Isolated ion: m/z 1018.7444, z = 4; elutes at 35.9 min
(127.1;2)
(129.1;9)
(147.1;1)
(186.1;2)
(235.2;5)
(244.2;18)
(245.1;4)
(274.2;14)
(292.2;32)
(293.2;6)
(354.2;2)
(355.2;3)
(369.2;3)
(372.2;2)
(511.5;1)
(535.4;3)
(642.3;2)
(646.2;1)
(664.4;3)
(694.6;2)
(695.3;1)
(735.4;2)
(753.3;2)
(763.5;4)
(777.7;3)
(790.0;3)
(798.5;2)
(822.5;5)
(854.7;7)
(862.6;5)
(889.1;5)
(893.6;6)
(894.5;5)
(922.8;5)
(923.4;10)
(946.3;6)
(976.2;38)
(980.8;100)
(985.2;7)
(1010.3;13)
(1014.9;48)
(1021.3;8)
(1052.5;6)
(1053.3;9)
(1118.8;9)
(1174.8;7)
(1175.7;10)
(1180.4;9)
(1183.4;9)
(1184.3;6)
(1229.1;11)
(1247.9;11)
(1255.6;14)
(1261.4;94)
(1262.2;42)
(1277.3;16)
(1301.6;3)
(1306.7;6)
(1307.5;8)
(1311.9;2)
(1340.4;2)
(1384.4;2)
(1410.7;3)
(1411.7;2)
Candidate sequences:
1) GPHPSSTVGLEEDSGKESSSPVALKGQGQGFQASAEYQPK (99%)
Modified residues: none
Chemical formula: C174H271N49O64
Calculated monoisotopic mass: 4070.9457 Da
Precursor mass error: +0.7 ppm
Matched intensity: 48%
Cleavages seen: 17 of 39
Neutral mass: 4070.948 Da
Order taken from the database: G1-H3, P4-V8, G9-S14, G15-K16, P21-A23, K25-Q27, G28-F31, A35-E36
Labelled peaks:
(127.1;2) unassigned
(129.1;9) y1-18
(147.1;1) y1
(186.1;2) unassigned
(235.2;5) unassigned
(244.2;18) y2
(245.1;4) unassigned
(274.2;14) b3-18
(292.2;32) b3
(293.2;6) unassigned
(354.2;2) unassigned
(355.2;3) y3-17
(369.2;3) unassigned
(372.2;2) y3
(511.5;1) unassigned
(535.4;3) y4
(642.3;2) unassigned
(646.2;1) unassigned
(664.4;3) unassigned
(694.6;2) unassigned
(695.3;1) unassigned
(735.4;2) y6
(753.3;2) unassigned
(763.5;4) b8
(777.7;3) unassigned
(790.0;3) b16^2
(798.5;2) unassigned
(822.5;5) y7
(854.7;7) b17^2
(862.6;5) y16^2
(889.1;5) unassigned
(893.6;6) y8
(894.5;5) unassigned
(922.8;5) unassigned
(923.4;10) unassigned
(946.3;6) unassigned
(976.2;38) b20-18^2
(980.8;100) unassigned
(985.2;7) b20^2
(1010.3;13) unassigned
(1014.9;48) unassigned
(1021.3;8) y9
(1052.5;6) y20^2
(1053.3;9) unassigned
(1118.8;9) b23^2
(1174.8;7) unassigned
(1175.7;10) unassigned
(1180.4;9) b36^3
(1183.4;9) y23^2
(1184.3;6) unassigned
(1229.1;11) unassigned
(1247.9;11) y24^2
(1255.6;14) unassigned
(1261.4;94) y37^3
(1262.2;42) unassigned
(1277.3;16) b38^3
(1301.6;3) unassigned
(1306.7;6) unassigned
(1307.5;8) unassigned
(1311.9;2) unassigned
(1340.4;2) y26^2
(1384.4;2) unassigned
(1410.7;3) y13
(1411.7;2) y13 13C

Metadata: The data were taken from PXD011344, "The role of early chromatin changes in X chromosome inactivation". Organism of origin: Mus musculus. Sample details: strain: TX1072 female embryonic stem cell line or derived clone; material: embryonic stem cell nuclear extract; extract: anti-FLAG immunoprecipitation, on-bead digest. Proteolytic enzyme: trypsin. The peptide ions were fragmented by HCD; the mass spectrometer was Orbitrap Fusion. MS2 resolution: low (0.5 m/z tolerance).